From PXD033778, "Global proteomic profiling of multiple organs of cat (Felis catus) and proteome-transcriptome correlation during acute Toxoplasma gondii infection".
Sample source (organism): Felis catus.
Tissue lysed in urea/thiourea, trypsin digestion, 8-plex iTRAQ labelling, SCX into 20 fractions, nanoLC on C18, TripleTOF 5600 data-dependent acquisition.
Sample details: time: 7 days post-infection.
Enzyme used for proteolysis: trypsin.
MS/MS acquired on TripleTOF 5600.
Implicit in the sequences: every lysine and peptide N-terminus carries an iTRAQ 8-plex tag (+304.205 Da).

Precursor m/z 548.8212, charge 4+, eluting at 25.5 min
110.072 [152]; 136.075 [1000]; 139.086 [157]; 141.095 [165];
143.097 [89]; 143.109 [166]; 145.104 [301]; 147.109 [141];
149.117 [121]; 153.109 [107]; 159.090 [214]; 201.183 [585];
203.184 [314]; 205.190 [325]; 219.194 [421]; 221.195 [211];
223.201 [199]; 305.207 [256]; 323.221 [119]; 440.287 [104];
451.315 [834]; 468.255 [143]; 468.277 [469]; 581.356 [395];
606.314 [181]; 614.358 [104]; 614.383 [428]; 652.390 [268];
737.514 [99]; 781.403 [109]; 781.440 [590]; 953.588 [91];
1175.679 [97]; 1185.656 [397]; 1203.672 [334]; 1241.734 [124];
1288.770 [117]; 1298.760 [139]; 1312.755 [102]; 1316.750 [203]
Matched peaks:
mz,ion
136.075,Y immonium
440.287,a1
451.315,y1
468.277,b1
581.356,b2
652.390,b3
781.440,b4
1241.734,y6
1312.755,y7
Candidate: YLAEVAAGDDKK, probability 99%
PTMs: only the fixed ones; Calculated monoisotopic mass: 2191.2617 Da; Neutral mass: 2191.256 Da; Order not fixed by the main ion series: A7-K11